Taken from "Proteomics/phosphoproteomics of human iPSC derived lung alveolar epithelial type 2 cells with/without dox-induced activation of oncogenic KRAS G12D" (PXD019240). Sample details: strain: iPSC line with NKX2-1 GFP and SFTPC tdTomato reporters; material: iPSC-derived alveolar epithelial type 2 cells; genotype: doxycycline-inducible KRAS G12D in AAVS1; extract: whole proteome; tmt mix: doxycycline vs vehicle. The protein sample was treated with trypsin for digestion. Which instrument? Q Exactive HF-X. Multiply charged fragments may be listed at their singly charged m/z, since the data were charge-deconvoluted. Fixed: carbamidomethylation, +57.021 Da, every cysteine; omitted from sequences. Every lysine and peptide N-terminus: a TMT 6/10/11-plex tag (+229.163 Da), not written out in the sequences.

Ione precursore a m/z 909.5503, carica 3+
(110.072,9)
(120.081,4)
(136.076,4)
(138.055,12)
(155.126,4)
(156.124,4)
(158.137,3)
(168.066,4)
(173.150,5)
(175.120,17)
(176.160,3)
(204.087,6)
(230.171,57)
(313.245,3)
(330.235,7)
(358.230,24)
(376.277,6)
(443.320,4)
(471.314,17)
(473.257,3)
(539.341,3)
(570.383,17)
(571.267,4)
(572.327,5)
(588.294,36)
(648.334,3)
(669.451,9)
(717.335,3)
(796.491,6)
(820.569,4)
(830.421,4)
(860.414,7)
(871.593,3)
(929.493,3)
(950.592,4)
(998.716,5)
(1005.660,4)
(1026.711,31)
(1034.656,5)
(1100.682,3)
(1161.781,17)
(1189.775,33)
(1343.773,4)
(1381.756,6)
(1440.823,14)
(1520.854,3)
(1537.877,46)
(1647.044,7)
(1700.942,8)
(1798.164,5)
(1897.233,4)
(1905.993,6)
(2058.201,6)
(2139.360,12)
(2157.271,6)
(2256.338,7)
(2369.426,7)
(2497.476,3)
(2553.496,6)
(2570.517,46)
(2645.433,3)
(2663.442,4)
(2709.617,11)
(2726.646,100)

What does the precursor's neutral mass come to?
First m/z − 1.00728, then × 3: 2725.629 Da.

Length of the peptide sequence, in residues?
Its length is 18 residues.

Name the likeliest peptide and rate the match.
  QIVVKYPPGKVIEPGCVR	firm

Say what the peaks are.
175.120	y1
588.294	y5
717.335	y6
830.421	y7
929.493	y8
1343.773	y10
1440.823	y11
1537.877	y12
1700.942	y13
2058.201	y14
2157.271	y15
2256.338	y16
2369.426	y17
358.230	b1
471.314	b2
570.383	b3
669.451	b4
1026.711	b5
1189.775	b6
1798.164	b10
1897.233	b11
1005.660	b12^2+
2139.360	b13
571.267	y5-17
1520.854	y12-17
330.235	a1
443.320	a2
998.716	a5
1161.781	a6
2726.646	parent
136.076	imm Y
230.171	intact tag

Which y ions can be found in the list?
y1, y5, y6, y7, y8, y10, y11, y12, y13, y14, y15, y16 and y17.

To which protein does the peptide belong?
DnaJ homolog subfamily A member 2 (DNAJA2, O60884), residues 293 to 310.

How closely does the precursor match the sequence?
Calc. m/z 909.5501, error +0.2 ppm.

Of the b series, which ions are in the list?
b1, b2, b3, b4, b5, b6, b10, b11, b12 and b13.